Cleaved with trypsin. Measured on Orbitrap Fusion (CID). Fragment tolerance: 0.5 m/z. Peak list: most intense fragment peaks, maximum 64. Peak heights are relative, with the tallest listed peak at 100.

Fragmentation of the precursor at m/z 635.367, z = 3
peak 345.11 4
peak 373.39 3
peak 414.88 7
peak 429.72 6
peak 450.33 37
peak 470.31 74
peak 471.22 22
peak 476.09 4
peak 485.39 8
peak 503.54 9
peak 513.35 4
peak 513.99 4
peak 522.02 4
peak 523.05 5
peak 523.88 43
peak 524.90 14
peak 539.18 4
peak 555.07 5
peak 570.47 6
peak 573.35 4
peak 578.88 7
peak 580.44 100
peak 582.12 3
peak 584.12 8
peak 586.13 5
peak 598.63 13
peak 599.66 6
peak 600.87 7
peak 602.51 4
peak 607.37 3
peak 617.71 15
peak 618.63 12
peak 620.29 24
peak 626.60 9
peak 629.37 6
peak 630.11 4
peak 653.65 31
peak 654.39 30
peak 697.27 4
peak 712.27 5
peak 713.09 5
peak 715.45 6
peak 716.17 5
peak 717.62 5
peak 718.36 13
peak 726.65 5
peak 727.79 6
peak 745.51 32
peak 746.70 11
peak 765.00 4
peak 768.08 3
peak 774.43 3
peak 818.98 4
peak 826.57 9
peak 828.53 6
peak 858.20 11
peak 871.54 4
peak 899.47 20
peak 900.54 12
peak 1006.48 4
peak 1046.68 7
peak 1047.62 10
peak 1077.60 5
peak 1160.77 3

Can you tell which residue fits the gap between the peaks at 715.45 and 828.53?
The peaks are 113.08 apart, matching leucine or isoleucine (L/I) with residue mass 113.08.

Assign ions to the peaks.
470.31 y4
598.63 y5 +Q
745.51 y6 +F
503.54 y8++ +FL
715.45 b5
828.53 b6 +L
899.47 b7 +A
450.33 b7++
1046.68 b8 +F
523.88 b8++
580.44 b9++ +L
653.65 b10++ +F
718.36 b11++ +Q
471.22 y4 iso1
599.66 y5 iso1
746.70 y6 iso1
900.54 b7 iso1

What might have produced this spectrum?
[TMT6plex]-VSLDALAFLFQPPTR [0.99]

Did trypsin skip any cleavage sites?
No missed sites.

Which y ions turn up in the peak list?
y4, y5, y6 and y8.

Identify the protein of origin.
C2 domain-containing protein (PAPYR_3732, A0ABQ8UTE7), residues 985 to 999.

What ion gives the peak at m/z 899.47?
m/z 899.47 is assigned as b7, that is, the first 7 residues (VSLDALA), charge 1+.